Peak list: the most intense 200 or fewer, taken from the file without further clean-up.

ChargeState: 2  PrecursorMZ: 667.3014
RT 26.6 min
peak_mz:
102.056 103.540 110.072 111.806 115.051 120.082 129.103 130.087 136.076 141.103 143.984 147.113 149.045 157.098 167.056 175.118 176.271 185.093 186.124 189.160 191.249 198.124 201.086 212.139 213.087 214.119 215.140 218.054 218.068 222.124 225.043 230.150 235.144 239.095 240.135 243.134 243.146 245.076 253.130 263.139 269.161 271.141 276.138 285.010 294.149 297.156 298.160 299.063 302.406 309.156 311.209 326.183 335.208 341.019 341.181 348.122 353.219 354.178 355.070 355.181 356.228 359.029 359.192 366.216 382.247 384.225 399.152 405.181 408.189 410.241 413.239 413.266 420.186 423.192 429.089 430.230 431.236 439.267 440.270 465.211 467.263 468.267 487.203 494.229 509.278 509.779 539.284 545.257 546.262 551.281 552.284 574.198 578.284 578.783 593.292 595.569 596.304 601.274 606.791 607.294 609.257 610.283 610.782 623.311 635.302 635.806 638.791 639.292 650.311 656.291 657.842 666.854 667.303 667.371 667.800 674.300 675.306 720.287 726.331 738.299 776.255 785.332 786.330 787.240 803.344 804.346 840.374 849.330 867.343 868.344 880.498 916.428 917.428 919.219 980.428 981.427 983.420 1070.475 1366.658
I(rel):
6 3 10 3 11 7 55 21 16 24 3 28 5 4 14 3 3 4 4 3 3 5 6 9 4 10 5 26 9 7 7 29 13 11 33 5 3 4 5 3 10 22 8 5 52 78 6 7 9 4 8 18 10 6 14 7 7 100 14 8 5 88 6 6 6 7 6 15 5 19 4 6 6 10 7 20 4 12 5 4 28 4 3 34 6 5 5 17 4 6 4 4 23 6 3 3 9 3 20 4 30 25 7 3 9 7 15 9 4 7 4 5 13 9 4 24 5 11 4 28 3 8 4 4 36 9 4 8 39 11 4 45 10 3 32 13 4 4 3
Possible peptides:
1) [Gln->pyro-Glu]-QK[GG]LEEDAEM[Oxidation]K (confidence 99%)
Modifications: cyclisation to pyroglutamate on the N-terminus, a diglycine remnant of ubiquitin on K2 and oxidation on M9; Calculated mass: 1332.5867 Da; Mass error: +1.1 ppm; Intensity explained: 49%; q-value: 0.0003; Protein: Lupus La protein (SSB, P05455); Location: 215-224; Organism: Homo sapiens; Order not fixed by the main ion series: Q1-K2
Fragment matches: 354.178 -> b2+, 129.103 -> y1-H2O+, 294.149 -> y2+, 916.428 -> y8-CH4SO+, 867.343 -> y7+, 803.344 -> y7-CH4SO+, 494.229 -> y4+, 980.428 -> y8+, 609.257 -> y5+, 230.150 -> y2-CH4SO+, 467.263 -> b3+, 738.299 -> y6+, 147.113 -> y1+, 674.300 -> y6-CH4SO+, 130.087 -> y1-NH3+, 430.230 -> y4-CH4SO+, 326.183 -> a2+, 545.257 -> y5-CH4SO+, 405.181 -> y3-H2O+, 667.303 -> precursor++, 981.427 -> y8+ M+1, 439.267 -> a3+, 868.344 -> y7+ M+1, 720.287 -> y6-H2O+, 917.428 -> y8-CH4SO+ M+1, 423.192 -> y3+, 804.346 -> y7-CH4SO+ M+1, 596.304 -> b4+, 635.302 -> precursor-CH4SO++, 355.181 -> b2+ M+1, 276.138 -> y2-H2O+, 849.330 -> y7-H2O+, 348.122 -> int. AEM[Oxidation], 635.806 -> precursor-CH4SO++ M+1, 102.056 -> Imm-E, 359.192 -> y3-CH4SO+, 675.306 -> y6-CH4SO+ M+1, 440.270 -> a3+ M+1, 840.374 -> b6+, 546.262 -> y5-CH4SO+ M+1, 468.267 -> b3+ M+1, 667.800 -> precursor++ M+1, 431.236 -> y4-CH4SO+ M+1, 487.203 -> int. LEED

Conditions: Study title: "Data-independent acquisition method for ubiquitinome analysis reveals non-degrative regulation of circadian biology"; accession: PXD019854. Biological source: Homo sapiens. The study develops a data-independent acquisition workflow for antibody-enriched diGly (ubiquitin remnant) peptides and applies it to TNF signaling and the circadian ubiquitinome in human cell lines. Sample details: strain: U2OS; material: cells; treatment: MG132 (proteasome inhibitor); dose: 10 µM; time: 4 h; medium: DMEM with 10% fetal bovine serum; extract: diGly (K-ε-GG) antibody enrichment; fraction: pool P2. Digestion protease: trypsin. Spectra were recorded on Q Exactive using HCD fragmentation.